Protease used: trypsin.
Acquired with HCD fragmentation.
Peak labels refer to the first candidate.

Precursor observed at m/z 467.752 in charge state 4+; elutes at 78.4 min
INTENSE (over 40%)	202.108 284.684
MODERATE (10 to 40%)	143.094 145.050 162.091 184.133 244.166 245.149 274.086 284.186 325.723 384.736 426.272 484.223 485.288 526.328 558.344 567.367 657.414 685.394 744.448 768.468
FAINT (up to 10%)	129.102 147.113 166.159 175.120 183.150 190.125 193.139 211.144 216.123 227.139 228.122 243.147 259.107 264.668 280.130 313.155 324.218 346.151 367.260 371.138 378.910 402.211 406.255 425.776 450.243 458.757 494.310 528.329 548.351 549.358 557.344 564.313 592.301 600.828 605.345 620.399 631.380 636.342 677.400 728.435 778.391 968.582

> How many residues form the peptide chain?
16 residues.

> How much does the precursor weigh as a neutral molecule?
Applying (m/z − 1.00728) × 4 yields 1866.979 Da.

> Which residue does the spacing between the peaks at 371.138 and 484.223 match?
The residue mass of leucine or isoleucine (L/I) is 113.084, which matches the gap of 113.085.

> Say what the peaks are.
  129.102 y1-18
  147.113 y1
  227.139 y2-17
  244.166 y2
  274.086 b2
  371.138 b3
  484.223 b4
  494.310 y4
  600.828 y10^2
  636.342 y11^2
  744.448 y6

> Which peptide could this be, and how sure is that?
[+42.0106]-AC[+57.0215]PLLANDNILHHLPK
Match probability: 90%
Close rivals: n/a

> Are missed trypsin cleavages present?
Missed sites: 0.

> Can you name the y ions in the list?
y1, y2, y4, y6, y10 and y11.

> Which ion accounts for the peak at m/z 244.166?
Ion y2 is the peak at m/z 244.166: the last 2 residues (PK), charge 1+.